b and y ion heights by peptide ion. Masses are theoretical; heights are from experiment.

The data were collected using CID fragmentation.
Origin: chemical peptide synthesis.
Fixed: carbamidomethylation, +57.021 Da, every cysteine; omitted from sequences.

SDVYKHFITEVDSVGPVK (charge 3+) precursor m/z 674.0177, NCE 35
200.631   2 <y4^2>, 203.066   3 <b2>, 246.181   3 <y2>, 250.166   2 <y5^2>, 293.682   3 <y6^2>, 297.150   2 <b5^2>,
302.135   14 <b3>, 343.234   9 <y3>, 365.680   3 <b6^2>, 400.255   33 <y4>, 439.214   31 <b7^2>, 465.198   10 <b4>,
495.756   40 <b8^2>, 499.324   26 <y5>, 515.774   16 <y10^2>, 546.280   45 <b9^2>, 572.316   21 <y11^2>, 586.356   50 <y6>,
593.293   22 <b5>, 610.801   64 <b10^2>, 645.851   74 <y12^2>, 660.335   74 <b11^2>, 701.383   97 <y7>, 714.380   26 <y13^2>,
717.849   31 <b12^2>, 730.352   17 <b6>, 761.365   24 <b13^2>, 778.428   19 <y14^2>, 800.451   81 <y8>, 810.899   29 <b14^2>,
839.410   34 <b15^2>, 859.959   36 <y15^2>, 877.420   28 <b7>, 887.936   26 <b16^2>, 909.493   38 <y16^2>, 929.494   55 <y9>,
937.470   43 <b17^2>, 990.504   29 <b8>, 1030.542   100 <y10>, 1091.552   5 <b9>, 1143.626   10 <y11>, 1220.595   2 <b10>,
1290.694   3 <y12>, 1427.753   2 <y13>

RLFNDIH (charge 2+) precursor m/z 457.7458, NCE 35
156.077   34 <y1>, 269.161   59 <y2>, 270.192   6 <b2>, 379.695   2 <y6^2>, 384.188   6 <y3>, 417.261   1 <b3>,
531.304   1 <b4>, 645.299   2 <y5>, 646.331   100 <b5>, 758.383   1 <y6>, 759.415   49 <b6>

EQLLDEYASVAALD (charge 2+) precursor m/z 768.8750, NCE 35
247.129   6 <y2>, 318.166   3 <y3>, 371.193   4 <b3>, 389.203   13 <y4>, 484.277   1 <b4>, 488.271   6 <y5>,
575.304   13 <y6>, 599.304   6 <b5>, 646.341   100 <y7>, 728.346   13 <b6>, 809.404   12 <y8>, 891.409   10 <b7>,
938.447   3 <y9>, 962.447   15 <b8>, 1049.479   4 <b9>, 1053.474   7 <y10>, 1148.547   22 <b10>, 1166.558   1 <y11>,
1219.584   7 <b11>, 1290.621   16 <b12>

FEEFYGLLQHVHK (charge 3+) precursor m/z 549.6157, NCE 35
277.118   16 <b2>, 381.224   1 <y6^2>, 406.161   3 <b3>, 466.277   4 <y8^2>, 520.299   1 <y4>, 621.343   20 <y10^2>,
648.358   2 <y5>, 685.864   100 <y11^2>, 716.293   1 <b5>, 750.867   22 <b12^2>, 761.442   1 <y6>, 886.398   1 <b7>

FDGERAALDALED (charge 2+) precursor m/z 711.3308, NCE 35
263.103   11 <b2>, 376.171   8 <y3>, 430.717   2 <b8^2>, 447.209   5 <y4>, 449.167   2 <b4>, 488.230   2 <b9^2>,
523.749   15 <b10^2>, 551.772   2 <y10^2>, 562.235   13 <y5>, 580.283   28 <y11^2>, 605.268   5 <b5>, 637.797   1 <y12^2>,
644.812   100 <b12^2>, 675.320   11 <y6>, 676.305   8 <b6>, 746.357   3 <y7>, 747.342   16 <b7>, 817.394   2 <y8>,
860.426   34 <b8>, 973.495   3 <y9>, 975.453   24 <b9>, 1046.490   33 <b10>, 1159.574   58 <b11>

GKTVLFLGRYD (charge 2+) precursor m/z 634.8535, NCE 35
186.124   6 <b2>, 287.171   6 <b3>, 297.108   4 <y2>, 312.161   3 <y5^2>, 323.700   2 <b6^2>, 385.695   7 <y6^2>,
386.240   11 <b4>, 408.753   2 <b8^2>, 442.237   3 <y7^2>, 453.209   10 <y3>, 486.803   20 <b9^2>, 499.324   21 <b5>,
510.231   58 <y4>, 542.295   12 <y9^2>, 568.335   34 <b10^2>, 606.343   65 <y10^2>, 623.315   46 <y5>, 646.392   10 <b6>,
759.476   36 <b7>, 770.383   100 <y6>, 816.498   7 <b8>, 883.467   68 <y7>, 972.599   12 <b9>, 982.536   29 <y8>,
1083.583   38 <y9>

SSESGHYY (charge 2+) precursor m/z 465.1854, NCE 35
175.071   36 <b2>, 182.081   10 <y1>, 304.114   9 <b3>, 345.145   11 <y2>, 374.648   8 <b7^2>, 378.153   17 <y6^2>,
391.146   12 <b4>, 421.669   10 <y7^2>, 448.167   7 <b5>, 482.203   4 <y3>, 539.225   33 <y4>, 585.226   5 <b6>,
626.257   90 <y5>, 748.290   13 <b7>, 755.299   100 <y6>, 842.332   5 <y7>